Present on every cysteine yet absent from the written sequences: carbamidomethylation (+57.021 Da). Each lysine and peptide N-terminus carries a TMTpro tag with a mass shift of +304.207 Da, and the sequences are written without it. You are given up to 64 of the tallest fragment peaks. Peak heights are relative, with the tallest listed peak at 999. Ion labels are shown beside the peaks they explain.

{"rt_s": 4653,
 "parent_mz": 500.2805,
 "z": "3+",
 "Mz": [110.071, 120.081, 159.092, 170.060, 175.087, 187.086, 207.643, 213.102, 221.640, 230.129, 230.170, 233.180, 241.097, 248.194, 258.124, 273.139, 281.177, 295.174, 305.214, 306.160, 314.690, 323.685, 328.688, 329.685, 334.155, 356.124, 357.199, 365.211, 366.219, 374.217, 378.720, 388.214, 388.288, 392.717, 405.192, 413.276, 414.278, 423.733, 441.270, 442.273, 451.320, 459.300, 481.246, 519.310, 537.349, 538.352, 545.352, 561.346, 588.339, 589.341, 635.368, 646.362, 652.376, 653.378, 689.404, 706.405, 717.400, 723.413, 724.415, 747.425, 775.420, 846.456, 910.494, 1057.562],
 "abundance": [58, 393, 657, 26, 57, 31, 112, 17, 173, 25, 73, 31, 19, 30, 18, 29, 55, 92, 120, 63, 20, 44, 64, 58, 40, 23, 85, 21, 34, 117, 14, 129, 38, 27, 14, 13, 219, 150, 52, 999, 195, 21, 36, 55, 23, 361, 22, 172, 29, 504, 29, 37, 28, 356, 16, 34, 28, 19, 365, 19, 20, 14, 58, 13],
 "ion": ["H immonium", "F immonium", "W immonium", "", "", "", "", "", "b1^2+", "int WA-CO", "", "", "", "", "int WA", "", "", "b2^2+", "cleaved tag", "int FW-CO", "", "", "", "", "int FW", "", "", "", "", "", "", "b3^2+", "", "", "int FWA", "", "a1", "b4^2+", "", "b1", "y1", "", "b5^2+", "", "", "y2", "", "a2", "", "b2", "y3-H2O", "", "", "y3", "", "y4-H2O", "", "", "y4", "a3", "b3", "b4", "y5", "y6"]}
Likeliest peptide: HFWADSK - 99%
Modifications: only the fixed ones
Theoretical neutral mass: 1497.8225 Da
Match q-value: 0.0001
Organism: Mus musculus
Measured neutral mass: 1497.820 Da
Residues whose order the peaks leave open: none

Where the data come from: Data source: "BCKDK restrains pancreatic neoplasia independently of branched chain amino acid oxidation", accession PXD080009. Species of origin: Mus musculus. Mouse pancreas tissue from a KRAS G12D PanIN model was analysed to study the role of BCKDK and BCKDH complex loss in pancreatic neoplasia. Phosphopeptides were enriched and quantified with TMT 16-plex labelling. Recorded for this sample: material: pancreas tissue; extract: phosphopeptide enrichment (Fe-NTA). For digestion, trypsin was used. Instrument: Orbitrap Fusion Lumos; fragmentation: HCD.